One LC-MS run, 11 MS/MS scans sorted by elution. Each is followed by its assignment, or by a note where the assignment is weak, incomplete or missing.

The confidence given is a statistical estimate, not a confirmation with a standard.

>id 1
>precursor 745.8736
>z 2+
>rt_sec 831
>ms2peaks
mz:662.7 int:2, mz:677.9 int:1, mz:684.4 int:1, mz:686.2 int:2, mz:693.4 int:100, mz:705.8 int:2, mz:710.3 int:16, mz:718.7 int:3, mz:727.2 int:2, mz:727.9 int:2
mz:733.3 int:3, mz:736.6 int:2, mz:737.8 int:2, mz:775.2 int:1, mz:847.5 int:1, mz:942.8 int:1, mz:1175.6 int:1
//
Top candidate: unknown

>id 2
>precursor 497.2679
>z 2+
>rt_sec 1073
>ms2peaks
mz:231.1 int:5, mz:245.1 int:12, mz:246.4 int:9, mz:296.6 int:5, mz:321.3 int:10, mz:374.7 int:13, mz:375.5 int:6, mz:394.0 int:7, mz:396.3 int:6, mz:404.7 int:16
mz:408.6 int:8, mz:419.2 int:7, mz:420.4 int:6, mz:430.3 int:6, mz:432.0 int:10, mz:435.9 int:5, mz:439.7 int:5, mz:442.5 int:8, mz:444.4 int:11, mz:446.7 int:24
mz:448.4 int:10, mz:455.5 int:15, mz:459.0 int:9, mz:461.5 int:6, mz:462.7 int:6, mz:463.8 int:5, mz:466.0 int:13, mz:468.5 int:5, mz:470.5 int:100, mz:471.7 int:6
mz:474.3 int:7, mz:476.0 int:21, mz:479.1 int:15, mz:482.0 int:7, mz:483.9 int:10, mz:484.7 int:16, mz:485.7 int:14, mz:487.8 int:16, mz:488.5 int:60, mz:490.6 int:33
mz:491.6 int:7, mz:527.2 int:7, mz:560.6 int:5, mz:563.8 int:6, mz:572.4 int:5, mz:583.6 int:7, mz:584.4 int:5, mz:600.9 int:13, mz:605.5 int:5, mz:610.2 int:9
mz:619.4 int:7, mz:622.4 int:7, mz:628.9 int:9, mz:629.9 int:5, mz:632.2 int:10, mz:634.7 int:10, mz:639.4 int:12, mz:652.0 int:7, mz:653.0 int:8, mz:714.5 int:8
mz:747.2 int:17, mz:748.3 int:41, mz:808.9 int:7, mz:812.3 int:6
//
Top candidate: unidentified

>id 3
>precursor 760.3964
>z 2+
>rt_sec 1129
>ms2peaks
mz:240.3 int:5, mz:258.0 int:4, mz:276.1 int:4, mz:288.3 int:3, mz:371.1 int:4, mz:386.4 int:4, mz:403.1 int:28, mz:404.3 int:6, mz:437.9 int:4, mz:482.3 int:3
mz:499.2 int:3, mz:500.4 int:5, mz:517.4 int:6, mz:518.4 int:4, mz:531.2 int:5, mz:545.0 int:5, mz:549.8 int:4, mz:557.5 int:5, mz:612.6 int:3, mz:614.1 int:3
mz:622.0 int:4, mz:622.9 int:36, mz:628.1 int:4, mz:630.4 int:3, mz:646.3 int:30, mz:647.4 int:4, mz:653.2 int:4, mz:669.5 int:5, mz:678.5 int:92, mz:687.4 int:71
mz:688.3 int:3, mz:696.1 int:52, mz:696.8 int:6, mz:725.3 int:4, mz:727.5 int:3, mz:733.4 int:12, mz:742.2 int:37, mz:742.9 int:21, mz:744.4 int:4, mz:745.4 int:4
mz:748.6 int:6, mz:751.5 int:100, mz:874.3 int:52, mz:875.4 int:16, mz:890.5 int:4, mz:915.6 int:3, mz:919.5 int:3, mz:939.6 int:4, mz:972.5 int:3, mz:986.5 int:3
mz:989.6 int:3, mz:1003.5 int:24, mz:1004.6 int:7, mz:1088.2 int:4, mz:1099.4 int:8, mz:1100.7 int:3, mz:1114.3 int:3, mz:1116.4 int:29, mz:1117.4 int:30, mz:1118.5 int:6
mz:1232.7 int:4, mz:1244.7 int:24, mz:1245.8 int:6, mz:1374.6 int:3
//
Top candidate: RMDKVEDELKEK, probability 99%
Fragment matches: y2 +EK at 276.1, y4 +LK at 517.4, y5 +E at 646.3, y7 +ED at 890.5, y8 +V at 989.6, y9 +K at 1117.4, y10 +D at 1232.7, b2 +RM at 288.3, b3 +D at 403.1, b4 +K at 531.2, b5 +V at 630.4, b7 +ED at 874.3, b8 +E at 1003.5, b9 +L at 1116.4, b10 +K at 1244.7, b10^2+ at 622.9, b11^2+ +E at 687.4, y2-18 at 258.0, y4-18 at 499.2, y4-17 at 500.4, y6-17 at 744.4, y8-17 at 972.5, y9-17 at 1100.7, b6-17 at 742.2, b8-17 at 986.5, b9-17 at 1099.4, precursor-18^2+ at 751.5, y5 iso1 at 647.4, b7 iso1 at 875.4, b8 iso1 at 1004.6, y9 iso1 at 1118.5, b10 iso1 at 1245.8

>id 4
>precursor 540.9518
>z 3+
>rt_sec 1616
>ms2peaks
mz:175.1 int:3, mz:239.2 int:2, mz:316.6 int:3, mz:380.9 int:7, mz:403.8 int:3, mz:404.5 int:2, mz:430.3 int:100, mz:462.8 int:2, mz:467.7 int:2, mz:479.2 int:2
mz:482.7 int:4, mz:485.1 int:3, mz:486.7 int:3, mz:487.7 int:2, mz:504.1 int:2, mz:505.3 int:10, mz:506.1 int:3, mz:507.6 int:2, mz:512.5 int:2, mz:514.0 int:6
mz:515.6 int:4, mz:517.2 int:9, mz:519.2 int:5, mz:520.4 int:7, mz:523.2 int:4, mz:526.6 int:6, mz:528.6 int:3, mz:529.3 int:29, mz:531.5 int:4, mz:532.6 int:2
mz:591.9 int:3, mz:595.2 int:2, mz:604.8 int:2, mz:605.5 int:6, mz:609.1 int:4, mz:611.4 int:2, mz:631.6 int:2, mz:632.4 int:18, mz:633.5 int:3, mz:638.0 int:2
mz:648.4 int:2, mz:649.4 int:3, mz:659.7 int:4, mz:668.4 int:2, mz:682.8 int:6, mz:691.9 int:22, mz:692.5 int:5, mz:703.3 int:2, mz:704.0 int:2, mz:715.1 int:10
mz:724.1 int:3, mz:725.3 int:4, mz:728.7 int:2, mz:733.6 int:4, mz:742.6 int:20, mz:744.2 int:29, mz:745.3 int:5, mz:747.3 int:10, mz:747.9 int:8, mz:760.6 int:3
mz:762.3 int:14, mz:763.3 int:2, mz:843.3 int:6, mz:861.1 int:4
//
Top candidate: HTSFSSDVKDLTKR, probability 99%
Fragment matches: y1 +R at 175.1, y4 +LTK at 517.2, y5 +D at 632.4, y7^2+ +VK at 430.3, y11^2+ at 648.4, y12^2+ +S at 691.9, y13^2+ +T at 742.6, b7 at 762.3, b7-18 at 744.2, y5 iso1 at 633.5, b7-18 iso1 at 745.3, b7 iso1 at 763.3

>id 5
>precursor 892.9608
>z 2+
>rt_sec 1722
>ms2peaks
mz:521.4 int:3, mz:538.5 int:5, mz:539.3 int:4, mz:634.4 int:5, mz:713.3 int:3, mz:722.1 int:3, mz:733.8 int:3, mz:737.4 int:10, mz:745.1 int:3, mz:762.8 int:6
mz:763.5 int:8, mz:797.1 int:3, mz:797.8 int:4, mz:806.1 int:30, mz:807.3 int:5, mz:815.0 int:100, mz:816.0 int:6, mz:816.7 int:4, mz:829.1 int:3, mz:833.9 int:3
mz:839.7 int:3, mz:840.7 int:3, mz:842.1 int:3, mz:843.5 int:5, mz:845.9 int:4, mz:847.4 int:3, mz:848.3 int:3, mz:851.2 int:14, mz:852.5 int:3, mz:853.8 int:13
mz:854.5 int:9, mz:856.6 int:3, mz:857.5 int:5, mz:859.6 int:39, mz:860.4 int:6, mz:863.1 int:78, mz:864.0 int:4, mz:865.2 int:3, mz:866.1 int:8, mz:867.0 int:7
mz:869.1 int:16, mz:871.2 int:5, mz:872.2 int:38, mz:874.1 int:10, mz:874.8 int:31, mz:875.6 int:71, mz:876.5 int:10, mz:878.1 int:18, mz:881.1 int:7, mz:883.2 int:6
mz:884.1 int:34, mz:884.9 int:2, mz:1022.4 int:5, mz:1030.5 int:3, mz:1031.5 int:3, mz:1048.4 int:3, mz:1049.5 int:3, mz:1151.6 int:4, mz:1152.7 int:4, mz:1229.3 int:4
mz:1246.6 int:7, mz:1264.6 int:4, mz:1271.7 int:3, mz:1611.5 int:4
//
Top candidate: GPPLRSEREEVSSWR, probability 99%
Fragment matches: y5 at 634.4, y6 +E at 763.5, y8 +RE at 1048.4, y10 +SE at 1264.6, b5 at 521.4, b7 +SE at 737.4, b9 +RE at 1022.4, b10 +E at 1151.6, b14^2+ at 806.1, y8-18 at 1030.5, y10-18 at 1246.6, b8-18 at 875.6, precursor-18^2+ at 884.1

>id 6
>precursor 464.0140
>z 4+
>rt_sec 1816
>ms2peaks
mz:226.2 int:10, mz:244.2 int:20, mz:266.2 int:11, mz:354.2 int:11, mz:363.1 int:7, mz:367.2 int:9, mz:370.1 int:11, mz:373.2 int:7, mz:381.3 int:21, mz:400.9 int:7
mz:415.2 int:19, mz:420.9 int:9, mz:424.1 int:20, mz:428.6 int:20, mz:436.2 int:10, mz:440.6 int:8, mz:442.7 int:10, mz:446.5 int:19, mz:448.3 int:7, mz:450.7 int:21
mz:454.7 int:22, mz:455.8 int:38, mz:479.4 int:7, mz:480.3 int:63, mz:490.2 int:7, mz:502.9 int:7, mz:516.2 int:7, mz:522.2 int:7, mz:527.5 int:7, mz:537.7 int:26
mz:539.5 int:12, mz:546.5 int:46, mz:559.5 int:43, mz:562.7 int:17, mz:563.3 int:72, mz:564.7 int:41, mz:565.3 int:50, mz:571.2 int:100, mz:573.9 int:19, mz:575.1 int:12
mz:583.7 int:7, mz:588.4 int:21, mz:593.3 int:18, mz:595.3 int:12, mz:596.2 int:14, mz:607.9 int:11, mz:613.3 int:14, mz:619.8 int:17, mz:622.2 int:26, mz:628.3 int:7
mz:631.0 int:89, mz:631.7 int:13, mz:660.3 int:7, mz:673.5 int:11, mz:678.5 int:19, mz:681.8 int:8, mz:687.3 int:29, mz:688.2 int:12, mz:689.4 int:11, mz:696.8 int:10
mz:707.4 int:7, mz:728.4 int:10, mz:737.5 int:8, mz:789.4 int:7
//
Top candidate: AAEEAKKFGTINIVHPK, probability 99%
Fragment matches: y2 +PK at 244.2, y3 +H at 381.3, y4 +V at 480.3, y5 +I at 593.3, y6 +N at 707.4, y10^2+ at 563.3, y15^3+ at 571.2, b7 at 728.4, b11^2+ at 573.9, b12^2+ +N at 631.0, y2-18 at 226.2, a4 at 373.2

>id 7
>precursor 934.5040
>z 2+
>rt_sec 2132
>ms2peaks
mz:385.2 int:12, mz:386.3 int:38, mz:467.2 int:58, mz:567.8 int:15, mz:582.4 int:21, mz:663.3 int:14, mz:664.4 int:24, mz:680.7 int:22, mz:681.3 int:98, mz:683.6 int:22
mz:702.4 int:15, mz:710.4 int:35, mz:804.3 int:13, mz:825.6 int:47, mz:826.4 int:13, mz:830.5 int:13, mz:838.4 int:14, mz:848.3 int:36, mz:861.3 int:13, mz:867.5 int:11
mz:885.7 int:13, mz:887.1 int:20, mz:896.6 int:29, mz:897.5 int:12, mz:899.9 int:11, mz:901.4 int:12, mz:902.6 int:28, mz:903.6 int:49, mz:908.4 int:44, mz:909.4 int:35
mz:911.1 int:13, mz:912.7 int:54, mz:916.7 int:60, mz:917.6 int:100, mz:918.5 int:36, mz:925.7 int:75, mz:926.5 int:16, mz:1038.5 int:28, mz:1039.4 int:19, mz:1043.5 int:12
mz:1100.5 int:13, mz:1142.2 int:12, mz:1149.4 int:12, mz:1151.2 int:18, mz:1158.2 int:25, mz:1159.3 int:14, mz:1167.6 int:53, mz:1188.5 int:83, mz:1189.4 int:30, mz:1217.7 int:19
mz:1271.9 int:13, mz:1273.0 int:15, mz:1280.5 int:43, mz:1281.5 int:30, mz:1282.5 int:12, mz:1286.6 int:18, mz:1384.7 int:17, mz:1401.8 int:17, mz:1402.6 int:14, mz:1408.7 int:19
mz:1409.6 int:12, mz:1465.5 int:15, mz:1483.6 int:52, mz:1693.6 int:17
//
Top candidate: FALQKLEEAKKDYER, probability 99%
Fragment matches: y3 +YER at 467.2, y4 +D at 582.4, y5 +K at 710.4, y6 +K at 838.4, y7 +A at 909.4, y8 +E at 1038.5, y9 +E at 1167.6, y10 +L at 1280.5, y11 +K at 1408.7, y13^2+ +LQ at 825.6, b7 at 830.5, b11 at 1286.6, b12 +D at 1401.8, b14 +YE at 1693.6, y9-18 at 1149.4, b6-18 at 683.6, b12-17 at 1384.7, precursor-18^2+ at 925.7, y8 iso1 at 1039.4, y10 iso1 at 1281.5, b12 iso1 at 1402.6, y11 iso1 at 1409.6

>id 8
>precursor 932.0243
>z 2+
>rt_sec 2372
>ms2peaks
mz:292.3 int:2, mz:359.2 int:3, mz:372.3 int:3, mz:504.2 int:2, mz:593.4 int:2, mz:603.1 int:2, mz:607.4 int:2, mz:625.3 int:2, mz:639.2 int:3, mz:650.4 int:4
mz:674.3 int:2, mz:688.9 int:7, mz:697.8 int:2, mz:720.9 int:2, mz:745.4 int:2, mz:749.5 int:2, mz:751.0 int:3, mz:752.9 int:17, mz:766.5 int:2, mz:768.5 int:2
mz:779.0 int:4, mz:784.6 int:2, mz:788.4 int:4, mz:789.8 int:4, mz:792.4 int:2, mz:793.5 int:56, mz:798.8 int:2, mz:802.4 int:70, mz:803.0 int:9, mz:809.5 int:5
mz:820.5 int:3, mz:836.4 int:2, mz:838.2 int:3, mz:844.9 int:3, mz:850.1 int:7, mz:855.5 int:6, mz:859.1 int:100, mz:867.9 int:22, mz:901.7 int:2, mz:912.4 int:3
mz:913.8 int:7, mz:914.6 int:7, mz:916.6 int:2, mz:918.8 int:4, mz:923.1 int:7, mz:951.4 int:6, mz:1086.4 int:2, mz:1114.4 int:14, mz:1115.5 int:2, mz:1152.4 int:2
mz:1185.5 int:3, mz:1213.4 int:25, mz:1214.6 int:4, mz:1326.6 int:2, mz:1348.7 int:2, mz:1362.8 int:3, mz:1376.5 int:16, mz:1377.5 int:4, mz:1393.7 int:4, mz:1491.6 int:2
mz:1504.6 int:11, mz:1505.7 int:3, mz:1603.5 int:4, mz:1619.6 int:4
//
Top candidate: SRKESYSIYVYKVLK, probability 99%
Fragment matches: y3 +VLK at 359.2, y5 +YK at 650.4, y6 +V at 749.5, y7 +Y at 912.4, y11 at 1362.8, y12 +E at 1491.6, y13 +K at 1619.6, b3 +SRK at 372.3, b7 at 838.2, b8 +I at 951.4, b9 +Y at 1114.4, b10 +V at 1213.4, b11 +Y at 1376.5, b12 +K at 1504.6, b12^2+ at 752.9, b13 +V at 1603.5, b13^2+ at 802.4, b14^2+ +L at 859.1, b7-18 at 820.5, b13-18^2+ at 793.5, a9 at 1086.4, a10 at 1185.5, precursor-18^2+ at 923.1, b9 iso1 at 1115.5, b11 iso1 at 1377.5, b12 iso1 at 1505.7

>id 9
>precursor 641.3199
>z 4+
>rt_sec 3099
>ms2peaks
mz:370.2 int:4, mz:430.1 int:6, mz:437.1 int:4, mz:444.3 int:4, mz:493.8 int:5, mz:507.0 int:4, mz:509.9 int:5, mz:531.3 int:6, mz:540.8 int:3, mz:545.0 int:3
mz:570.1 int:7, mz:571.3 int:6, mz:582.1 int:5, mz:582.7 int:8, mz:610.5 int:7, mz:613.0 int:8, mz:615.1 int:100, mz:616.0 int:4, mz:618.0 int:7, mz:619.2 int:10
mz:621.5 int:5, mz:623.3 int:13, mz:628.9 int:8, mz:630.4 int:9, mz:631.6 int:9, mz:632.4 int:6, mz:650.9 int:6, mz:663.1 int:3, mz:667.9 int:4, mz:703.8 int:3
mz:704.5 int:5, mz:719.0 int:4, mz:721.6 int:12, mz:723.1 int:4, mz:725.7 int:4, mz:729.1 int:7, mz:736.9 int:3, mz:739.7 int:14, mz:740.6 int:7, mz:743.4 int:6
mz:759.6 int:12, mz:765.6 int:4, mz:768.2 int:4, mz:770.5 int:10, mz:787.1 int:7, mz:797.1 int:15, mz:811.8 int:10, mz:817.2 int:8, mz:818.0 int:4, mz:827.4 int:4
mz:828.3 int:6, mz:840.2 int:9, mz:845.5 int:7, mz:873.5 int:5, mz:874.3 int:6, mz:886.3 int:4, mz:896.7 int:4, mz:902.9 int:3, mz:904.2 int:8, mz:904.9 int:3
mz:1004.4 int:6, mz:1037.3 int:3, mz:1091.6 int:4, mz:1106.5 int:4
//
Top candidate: no peptide assigned

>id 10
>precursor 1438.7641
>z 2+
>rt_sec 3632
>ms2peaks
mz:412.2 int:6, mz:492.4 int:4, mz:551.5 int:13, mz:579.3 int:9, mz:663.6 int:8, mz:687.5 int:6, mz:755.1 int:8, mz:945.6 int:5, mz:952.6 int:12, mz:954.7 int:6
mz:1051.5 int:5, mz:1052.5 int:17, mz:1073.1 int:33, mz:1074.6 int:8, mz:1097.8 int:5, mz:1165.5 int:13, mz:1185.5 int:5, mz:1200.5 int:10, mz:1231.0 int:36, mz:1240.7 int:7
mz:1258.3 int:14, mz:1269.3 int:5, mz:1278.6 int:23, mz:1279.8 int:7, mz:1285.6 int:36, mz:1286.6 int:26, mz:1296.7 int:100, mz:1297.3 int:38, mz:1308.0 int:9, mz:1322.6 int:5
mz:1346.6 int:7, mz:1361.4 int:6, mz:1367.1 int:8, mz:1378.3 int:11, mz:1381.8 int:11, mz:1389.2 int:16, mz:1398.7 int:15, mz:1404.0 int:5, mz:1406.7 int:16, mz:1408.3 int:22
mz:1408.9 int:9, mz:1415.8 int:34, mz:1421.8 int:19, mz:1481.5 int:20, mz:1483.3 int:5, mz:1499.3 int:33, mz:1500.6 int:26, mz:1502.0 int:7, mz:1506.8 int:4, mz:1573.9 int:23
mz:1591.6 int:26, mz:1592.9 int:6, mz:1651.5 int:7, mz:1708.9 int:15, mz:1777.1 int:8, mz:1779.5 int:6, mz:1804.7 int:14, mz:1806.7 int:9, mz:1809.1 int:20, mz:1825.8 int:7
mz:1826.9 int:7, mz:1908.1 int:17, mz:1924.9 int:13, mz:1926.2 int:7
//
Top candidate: GIDIHGVPYVINVTLPDEKQNYVHR, probability 90%
Fragment matches: y8 at 1073.1, y10 +PD at 1285.6, y11 +L at 1398.7, y12 +T at 1499.3, y15 +INV at 1825.8, y16 +V at 1924.9, y22^2+ at 1296.7, b9 at 952.6, b10 +V at 1051.5, b12 +IN at 1278.6, b15 +VTL at 1591.6, y12-18 at 1481.5, b15-18 at 1573.9, y10 iso1 at 1286.6, y15 iso1 at 1826.9

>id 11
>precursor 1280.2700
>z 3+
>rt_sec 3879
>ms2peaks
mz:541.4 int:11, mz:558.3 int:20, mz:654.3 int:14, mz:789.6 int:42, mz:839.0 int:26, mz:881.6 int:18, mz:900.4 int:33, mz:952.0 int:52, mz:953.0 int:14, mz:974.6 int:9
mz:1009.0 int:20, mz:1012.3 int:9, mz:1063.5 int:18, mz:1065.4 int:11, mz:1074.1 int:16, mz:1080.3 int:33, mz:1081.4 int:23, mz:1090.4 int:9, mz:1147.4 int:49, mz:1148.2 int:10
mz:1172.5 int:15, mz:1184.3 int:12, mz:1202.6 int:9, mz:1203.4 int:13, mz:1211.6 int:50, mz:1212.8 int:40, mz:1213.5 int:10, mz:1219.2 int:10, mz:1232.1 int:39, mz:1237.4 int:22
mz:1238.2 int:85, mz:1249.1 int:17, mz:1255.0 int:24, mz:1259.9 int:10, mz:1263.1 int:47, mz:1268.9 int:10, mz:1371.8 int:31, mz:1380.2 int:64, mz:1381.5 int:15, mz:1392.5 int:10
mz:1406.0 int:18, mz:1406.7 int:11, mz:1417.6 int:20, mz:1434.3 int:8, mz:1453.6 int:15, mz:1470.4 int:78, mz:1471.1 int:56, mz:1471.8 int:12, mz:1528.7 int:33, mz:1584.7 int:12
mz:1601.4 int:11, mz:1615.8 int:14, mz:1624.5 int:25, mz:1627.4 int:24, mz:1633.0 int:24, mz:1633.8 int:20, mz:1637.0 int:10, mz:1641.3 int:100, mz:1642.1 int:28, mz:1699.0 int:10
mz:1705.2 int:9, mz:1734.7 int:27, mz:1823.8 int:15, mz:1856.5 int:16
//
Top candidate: KGGEADNLDEFLKEFENPEVPREDQQQQHQQR, probability 90%
Fragment matches: y8 at 1080.3, y12^2+ at 789.6, y18^2+ at 1147.4, y19^2+ +E at 1211.6, y22^2+ +FLK at 1406.0, y23^2+ +E at 1470.4, y25^2+ +LD at 1584.7, y26^2+ +N at 1641.3, y27^2+ +D at 1699.0, y28^2+ +A at 1734.7, b9 at 900.4, b13 at 1417.6, b24^2+ at 1380.2, b29^2+ at 1705.2, y19-18^2+ at 1202.6, b10-17 at 1012.3, b14-18 at 1528.7, b22-18^2+ at 1249.1, b28-18^2+ at 1627.4, b31-18^2+ at 1823.8, y13^2+ or b22^3+ at 839.0, y15^2+ or y7 at 952.0, y8 iso1 at 1081.4

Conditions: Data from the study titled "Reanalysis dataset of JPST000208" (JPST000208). Taxonomy: Homo sapiens. Recorded for this sample: material: cultured cells; health: colorectal cancer; mixed cell lines: SW480 (non-metastatic) and SW620 (metastatic). Proteins were cut into peptides with trypsin. Instrument = LTQ Orbitrap Velos. Fragment masses are of low resolution, good to about 0.5 m/z.